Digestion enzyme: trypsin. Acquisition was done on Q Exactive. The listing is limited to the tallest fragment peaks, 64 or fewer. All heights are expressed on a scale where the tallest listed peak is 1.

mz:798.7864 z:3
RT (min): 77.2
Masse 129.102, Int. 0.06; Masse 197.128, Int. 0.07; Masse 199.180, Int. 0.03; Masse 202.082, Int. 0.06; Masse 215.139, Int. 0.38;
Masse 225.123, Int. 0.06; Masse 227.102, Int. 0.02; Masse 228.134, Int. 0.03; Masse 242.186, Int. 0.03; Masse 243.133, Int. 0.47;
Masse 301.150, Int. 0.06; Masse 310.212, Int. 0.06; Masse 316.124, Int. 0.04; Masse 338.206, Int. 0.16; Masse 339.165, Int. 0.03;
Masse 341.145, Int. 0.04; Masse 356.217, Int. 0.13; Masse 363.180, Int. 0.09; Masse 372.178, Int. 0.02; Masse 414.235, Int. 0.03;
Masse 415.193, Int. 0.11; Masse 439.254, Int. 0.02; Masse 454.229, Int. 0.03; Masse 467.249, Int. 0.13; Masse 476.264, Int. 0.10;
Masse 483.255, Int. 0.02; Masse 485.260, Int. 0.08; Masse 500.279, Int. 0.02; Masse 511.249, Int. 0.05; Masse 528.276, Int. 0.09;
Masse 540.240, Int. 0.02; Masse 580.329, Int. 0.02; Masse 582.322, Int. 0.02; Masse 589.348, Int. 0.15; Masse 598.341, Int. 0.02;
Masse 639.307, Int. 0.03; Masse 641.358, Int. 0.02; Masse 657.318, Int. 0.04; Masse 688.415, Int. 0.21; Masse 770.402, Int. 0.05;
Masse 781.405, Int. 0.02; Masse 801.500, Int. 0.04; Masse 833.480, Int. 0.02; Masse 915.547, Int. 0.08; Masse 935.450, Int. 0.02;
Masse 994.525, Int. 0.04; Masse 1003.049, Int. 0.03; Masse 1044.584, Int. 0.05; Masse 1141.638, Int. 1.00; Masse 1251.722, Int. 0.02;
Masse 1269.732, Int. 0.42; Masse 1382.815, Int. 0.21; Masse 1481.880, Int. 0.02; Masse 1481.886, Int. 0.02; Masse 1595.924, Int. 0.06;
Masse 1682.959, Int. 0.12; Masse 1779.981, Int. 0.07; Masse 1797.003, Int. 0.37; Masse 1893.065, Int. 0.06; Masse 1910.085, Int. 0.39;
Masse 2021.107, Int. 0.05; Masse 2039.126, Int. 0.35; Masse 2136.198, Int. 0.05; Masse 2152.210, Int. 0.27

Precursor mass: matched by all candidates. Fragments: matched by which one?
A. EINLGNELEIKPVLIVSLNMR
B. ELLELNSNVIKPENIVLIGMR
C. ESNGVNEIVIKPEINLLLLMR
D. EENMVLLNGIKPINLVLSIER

Result: B, ELLELNSNVIKPENIVLIGMR. b and y ions matched in the spectrum: 2 for A, 21 for B, 0 for C and 0 for D.

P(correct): 99%
Interpreted peaks:
| m/z | ion |
|---|---|
| 202.082 | NS internal |
| 215.139 | a2 |
| 225.123 | b2-H2O |
| 227.102 | PE internal |
| 228.134 | LN internal |
| 242.186 | IK internal |
| 243.133 | b2 |
| 301.150 | SNV internal |
| 316.124 | NSN internal |
| 338.206 | b3-H2O |
| 341.145 | PEN internal |
| 356.217 | b3 |
| 363.180 | y3 |
| 414.235 | SNVI internal |
| 415.193 | NSNV internal |
| 454.229 | PENI internal |
| 467.249 | b4-H2O |
| 476.264 | y4 |
| 485.260 | b4 |
| 580.329 | b5-H2O |
| 589.348 | y5 |
| 598.341 | b5 |
| 688.415 | y6 |
| 781.405 | b7-H2O |
| 801.500 | y7 |
| 915.547 | y8 |
| 994.525 | b9-H2O |
| 1044.584 | y9 |
| 1141.638 | y10 |
| 1251.722 | y11-H2O |
| 1269.732 | y11 |
| 1382.815 | y12 |
| 1481.886 | y13 |
| 1595.924 | y14 |
| 1682.959 | y15 |
| 1779.981 | y16-NH3 |
| 1797.003 | y16 |
| 1893.065 | y17-NH3 |
| 1910.085 | y17 |
| 2021.107 | y18-H2O |
| 2039.126 | y18 |
| 2152.210 | y19 |